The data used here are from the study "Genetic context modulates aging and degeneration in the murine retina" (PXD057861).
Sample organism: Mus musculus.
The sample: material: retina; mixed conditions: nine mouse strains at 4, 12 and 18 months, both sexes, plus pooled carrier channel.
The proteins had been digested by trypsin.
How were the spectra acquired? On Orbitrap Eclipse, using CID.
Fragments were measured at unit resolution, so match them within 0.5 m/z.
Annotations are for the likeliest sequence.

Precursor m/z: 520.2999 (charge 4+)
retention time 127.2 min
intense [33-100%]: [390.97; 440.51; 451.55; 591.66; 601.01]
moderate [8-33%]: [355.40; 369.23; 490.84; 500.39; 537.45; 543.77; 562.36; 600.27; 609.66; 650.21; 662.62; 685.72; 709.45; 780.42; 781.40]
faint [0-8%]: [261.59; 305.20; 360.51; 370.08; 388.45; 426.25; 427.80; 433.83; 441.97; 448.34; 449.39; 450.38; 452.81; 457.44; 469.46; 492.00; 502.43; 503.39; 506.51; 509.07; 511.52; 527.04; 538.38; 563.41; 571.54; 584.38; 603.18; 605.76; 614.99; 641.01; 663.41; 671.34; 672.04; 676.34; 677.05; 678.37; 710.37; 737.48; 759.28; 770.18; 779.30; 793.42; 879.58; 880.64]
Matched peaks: 451.55 [y1+ +K[+304.2071]], 737.48 [y4+ +QSA], 369.23 [y4++], 527.04 [y7++ +DSI], 600.27 [y8++ +F], 650.21 [y9++ +V], 685.72 [y10++ +A], 562.36 [b3+ +[+304.2071]-GSI], 709.45 [b4+ +F], 355.40 [b4++], 780.42 [b5+ +A], 390.97 [b5++], 879.58 [b6+ +V], 440.51 [b6++], 662.62 [b10-H2O++], 563.41 [b3+ 13C], 710.37 [b4+ 13C], 781.40 [b5+ 13C], 880.64 [b6+ 13C]
Hits: {"[+304.2071]-GSIFAVFDSIQSAK[+304.2071]": "99%"}
Calculated mass: 2077.1705 Da
Share of listed intensity explained: 57%
Bonds covered: 7 of 13
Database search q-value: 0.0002
Observed mass: 2077.170 Da
Residues whose order the peaks leave open: G1-I3, D8-I10, Q11-A13